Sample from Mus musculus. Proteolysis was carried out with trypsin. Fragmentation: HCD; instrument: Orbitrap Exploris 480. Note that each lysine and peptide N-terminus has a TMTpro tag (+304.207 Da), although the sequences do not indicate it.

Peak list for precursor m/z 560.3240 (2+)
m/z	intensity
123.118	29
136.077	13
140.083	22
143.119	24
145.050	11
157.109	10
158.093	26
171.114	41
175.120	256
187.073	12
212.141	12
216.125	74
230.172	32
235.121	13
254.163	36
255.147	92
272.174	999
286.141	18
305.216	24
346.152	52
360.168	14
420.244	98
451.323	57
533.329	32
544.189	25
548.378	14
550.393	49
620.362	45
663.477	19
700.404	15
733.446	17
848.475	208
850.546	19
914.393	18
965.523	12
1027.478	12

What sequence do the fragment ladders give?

Precursor: m/z 560.3240; charge: 2+; neutral mass: 1118.633 Da.

Beginning at water plus a proton (19.018), read the y ions from the C-terminus:
y1 175.120: +156.102 = R
y2 272.174: +97.054 = P
y ion 700.404: +428.230 = an unresolved gap
Spacing between the final y ion and MH+: 419.24 = D with the terminal +304.21

b series, reading in from the N-terminus, initial value a proton (1.007):
b1 420.244: +419.237 = D with the terminal +304.21
b2 533.329: +113.085 = L/I
b3 620.362: +87.033 = S
b4 733.446: +113.084 = L/I
b5 848.475: +115.029 = D
Taking water and the last b ion from MH+ leaves 253.16 = possibly P + R

With a calculated mass of 1118.626 Da, DLSLDPR is the matched peptide. Note that the steps do not separate L from I.

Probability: 0.98
Peak labels: y1-H2O = 157.109; y1-NH3 = 158.093; y1 = 175.120; y2-H2O = 254.163; y2-NH3 = 255.147; y2 = 272.174; intact tag = 305.216; b1 = 420.244; b2 = 533.329; b3 = 620.362; y6 = 700.404; b4 = 733.446; b5 = 848.475